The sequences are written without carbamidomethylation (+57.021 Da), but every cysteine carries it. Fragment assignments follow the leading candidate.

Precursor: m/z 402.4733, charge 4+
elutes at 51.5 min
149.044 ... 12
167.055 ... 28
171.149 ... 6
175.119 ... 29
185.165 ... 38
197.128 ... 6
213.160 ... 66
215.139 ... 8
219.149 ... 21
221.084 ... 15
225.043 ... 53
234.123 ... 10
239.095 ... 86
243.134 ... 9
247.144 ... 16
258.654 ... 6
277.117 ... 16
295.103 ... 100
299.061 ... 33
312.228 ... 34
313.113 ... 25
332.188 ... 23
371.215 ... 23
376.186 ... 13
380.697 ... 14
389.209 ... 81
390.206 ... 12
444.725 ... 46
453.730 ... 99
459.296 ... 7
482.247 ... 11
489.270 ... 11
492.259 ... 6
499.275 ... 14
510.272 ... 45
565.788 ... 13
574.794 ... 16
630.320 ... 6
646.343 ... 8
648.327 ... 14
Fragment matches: {"y1": 175.119, "y4++": 258.654, "y5++": 332.188, "y6++": 389.209, "y7++": 453.730, "y8++": 510.272, "y9++": 574.794, "y10++": 648.327, "b2": 213.160, "b3": 312.228, "b4": 459.296, "y3-NH3": 371.215, "y4-NH3": 499.275, "y5-NH3": 646.343, "y6-NH3++": 380.697, "y7-H2O++": 444.725, "y9-H2O++": 565.788, "a2": 185.165, "int EL-CO": 215.139, "int VF-CO": 219.149, "int EL": 243.134, "int VF": 247.144, "int FE": 277.117, "int VFE": 376.186, "int VFEL": 489.270}
Proposed sequence: LVVFELENFQGRR, near certain, 99%
Elemental formula: C73H115N21O20; Error: +0.9 ppm; Cleavages seen: 9 of 12; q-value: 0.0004; Taxon: Homo sapiens; Order not shown by the fragments: L1-V2, Q10-R12

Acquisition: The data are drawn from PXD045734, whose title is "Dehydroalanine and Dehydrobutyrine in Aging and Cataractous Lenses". The sample was taken from Homo sapiens. Recorded for this sample: material: lens fiber cells; extract: urea-insoluble fraction; lens region: outer nucleus. Cleavage enzyme: trypsin. Setup: Q Exactive, HCD.